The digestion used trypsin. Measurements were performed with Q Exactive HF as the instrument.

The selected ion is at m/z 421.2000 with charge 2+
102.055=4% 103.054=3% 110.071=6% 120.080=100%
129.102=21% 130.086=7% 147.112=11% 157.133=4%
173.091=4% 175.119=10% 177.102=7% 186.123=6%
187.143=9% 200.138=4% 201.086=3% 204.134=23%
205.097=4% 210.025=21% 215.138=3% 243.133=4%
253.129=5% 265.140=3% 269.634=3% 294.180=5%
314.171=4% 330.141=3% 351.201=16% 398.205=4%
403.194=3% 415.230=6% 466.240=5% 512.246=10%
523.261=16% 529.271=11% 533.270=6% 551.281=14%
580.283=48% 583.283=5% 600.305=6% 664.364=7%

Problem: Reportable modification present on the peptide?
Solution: None.

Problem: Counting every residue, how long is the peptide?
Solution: Its length is 8 residues.

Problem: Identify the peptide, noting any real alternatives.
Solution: FNGGGYAR
Assignment confidence: 95%

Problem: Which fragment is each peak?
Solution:
120.080: imm(F)
175.119: y1
466.240: y4
523.261: y5
580.283: y6

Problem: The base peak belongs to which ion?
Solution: The m/z 120.080 peak is imm(F), meaning the immonium ion of phenylalanine.

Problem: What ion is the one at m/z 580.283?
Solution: That peak, m/z 580.283, is y6: the last 6 residues (GGGYAR), charge 1+.

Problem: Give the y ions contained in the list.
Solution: y1, y4, y5 and y6.

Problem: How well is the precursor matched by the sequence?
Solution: Theoretical m/z = 421.2012, thus error = -2.9 ppm.